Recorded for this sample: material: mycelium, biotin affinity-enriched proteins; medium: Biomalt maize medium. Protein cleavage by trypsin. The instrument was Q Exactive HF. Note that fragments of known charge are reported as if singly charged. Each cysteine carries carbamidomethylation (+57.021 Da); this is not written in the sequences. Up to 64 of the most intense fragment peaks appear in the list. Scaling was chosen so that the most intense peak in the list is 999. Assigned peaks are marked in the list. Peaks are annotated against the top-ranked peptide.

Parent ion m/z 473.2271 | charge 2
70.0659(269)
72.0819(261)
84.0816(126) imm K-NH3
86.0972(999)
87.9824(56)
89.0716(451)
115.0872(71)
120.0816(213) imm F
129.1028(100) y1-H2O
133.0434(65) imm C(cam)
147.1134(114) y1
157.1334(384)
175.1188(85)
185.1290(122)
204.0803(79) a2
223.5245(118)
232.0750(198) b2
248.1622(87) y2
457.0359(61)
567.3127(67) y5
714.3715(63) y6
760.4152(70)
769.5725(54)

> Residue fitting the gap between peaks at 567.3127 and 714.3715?
Spacing 147.0588 -> phenylalanine (F), residue mass 147.0684.

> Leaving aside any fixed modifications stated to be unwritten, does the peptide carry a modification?
None to report.

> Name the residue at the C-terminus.
K = lysine.

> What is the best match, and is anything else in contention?
ACFFATTK
Confidence: 98%

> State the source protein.
GOLD domain-containing protein (SMACR_02646, A0A8S9A4K4), residues 32 to 39.

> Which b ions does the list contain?
b2.

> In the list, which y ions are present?
y1, y2, y5 and y6.